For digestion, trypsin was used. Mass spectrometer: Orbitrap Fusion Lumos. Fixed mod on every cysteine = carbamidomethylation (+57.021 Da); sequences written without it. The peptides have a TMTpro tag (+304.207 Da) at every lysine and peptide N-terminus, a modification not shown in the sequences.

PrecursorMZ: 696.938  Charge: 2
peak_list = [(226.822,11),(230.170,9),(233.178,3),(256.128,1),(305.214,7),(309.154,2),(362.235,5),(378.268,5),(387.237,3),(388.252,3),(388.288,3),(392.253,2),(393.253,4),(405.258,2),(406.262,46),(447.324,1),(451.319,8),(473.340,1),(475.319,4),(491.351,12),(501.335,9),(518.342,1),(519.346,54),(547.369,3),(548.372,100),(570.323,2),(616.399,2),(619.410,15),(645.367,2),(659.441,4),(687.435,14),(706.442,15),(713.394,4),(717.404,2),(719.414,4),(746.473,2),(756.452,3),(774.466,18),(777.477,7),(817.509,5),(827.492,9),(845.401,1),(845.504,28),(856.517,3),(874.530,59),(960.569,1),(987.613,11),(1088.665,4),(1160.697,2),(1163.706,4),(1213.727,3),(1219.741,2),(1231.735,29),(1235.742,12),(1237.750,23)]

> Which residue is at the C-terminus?
K (lysine).

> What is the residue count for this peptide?
8 residues long.

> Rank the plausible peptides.
  TLPASAPK: very strong, 99%

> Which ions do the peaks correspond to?
y2 (548.372); y6 (874.530); b2 (519.346); b1 (406.262); b6 (845.504); b5 (774.466); y3 (619.410); y4 (706.442); b4 (687.435); a2 (491.351); y7 (987.613); b6-H2O (827.492); b2-H2O (501.335); y1 (451.319); intact tag (305.214); y5 (777.477); a6 (817.509); a1 (378.268); a4 (659.441); b5-H2O (756.452); y6-H2O (856.517); a5 (746.473); b3 (616.399); int PAS (256.128)

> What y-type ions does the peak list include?
y1, y2, y3, y4, y5, y6 and y7.

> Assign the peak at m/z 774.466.
The peak at m/z 774.466 is assigned to b5, which represents the first 5 residues (TLPAS), charge 1+.